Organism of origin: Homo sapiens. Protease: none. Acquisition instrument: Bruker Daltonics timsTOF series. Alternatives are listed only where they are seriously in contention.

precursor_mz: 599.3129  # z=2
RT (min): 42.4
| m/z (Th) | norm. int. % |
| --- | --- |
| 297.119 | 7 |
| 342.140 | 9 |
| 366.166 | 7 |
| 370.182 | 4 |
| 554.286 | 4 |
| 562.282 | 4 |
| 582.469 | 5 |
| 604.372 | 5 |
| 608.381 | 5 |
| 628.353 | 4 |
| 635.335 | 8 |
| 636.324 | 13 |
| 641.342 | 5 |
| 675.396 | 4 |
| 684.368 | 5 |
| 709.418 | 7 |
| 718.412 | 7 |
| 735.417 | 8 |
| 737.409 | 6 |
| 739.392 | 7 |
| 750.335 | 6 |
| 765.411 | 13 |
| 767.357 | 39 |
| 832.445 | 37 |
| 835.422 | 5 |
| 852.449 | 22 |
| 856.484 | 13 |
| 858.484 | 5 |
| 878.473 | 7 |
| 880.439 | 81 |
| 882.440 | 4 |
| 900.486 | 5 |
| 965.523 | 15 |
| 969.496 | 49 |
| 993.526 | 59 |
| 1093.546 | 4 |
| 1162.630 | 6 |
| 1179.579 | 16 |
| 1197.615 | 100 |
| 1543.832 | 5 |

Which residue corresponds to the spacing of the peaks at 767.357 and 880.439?
The gap equals 113.082 and corresponds to leucine or isoleucine (L/I), which has a residue mass of 113.084.

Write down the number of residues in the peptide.
Peptide length = 9 residues.

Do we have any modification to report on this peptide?
None.

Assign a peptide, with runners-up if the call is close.
DLHNRMLLW - almost certain, 99%

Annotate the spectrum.
1197.615 is p+, 880.439 is b7+, 993.526 is b8+, 969.496 is y7+, 767.357 is b6+, 832.445 is y6+, 852.449 is a7+, 965.523 is a8+, 636.324 is b5+, 366.166 is b3+, 718.412 is y5+, 750.335 is b6-NH3+